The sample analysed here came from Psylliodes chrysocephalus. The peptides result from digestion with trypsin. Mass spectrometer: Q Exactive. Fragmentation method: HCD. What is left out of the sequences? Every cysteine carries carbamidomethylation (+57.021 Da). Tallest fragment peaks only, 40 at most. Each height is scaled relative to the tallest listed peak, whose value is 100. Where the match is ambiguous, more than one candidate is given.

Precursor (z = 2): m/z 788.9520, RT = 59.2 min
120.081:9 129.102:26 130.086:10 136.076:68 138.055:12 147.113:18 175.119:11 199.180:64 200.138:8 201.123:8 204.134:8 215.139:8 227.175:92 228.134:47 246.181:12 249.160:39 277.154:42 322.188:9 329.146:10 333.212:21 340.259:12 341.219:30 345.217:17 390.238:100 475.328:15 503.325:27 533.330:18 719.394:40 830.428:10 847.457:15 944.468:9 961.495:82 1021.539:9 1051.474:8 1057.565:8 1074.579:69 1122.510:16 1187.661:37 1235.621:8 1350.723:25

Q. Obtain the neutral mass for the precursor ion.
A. 1575.889 Da [(m/z − 1.00728) × 2].

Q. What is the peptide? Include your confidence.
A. LLYLLNQGESLSVK [99%]

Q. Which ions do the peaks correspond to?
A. 147.113 y1+ | 246.181 y2+ | 333.212 y3+ | 533.330 y5+ | 719.394 y7+ | 847.457 y8+ | 961.495 y9+ | 1074.579 y10+ | 1187.661 y11+ | 1350.723 y12+ | 227.175 b2+ | 390.238 b3+ | 503.325 b4+ | 129.102 y1-H2O+ | 130.086 y1-NH3+ | 830.428 y8-NH3+ | 944.468 y9-NH3+ | 199.180 a2+ | 475.328 a4+ | 200.138 internal LN-CO | 201.123 internal SL | 228.134 internal LN | 249.160 internal LY-CO | 277.154 internal LY | 341.219 internal LLN | 136.076 immonium Y

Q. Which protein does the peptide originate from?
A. Coatomer subunit gamma (PSYICH_LOCUS15667, A0A9P0DBH8), residues 51 to 64.

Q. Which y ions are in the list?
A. y1, y2, y3, y5, y7, y8, y9, y10, y11 and y12.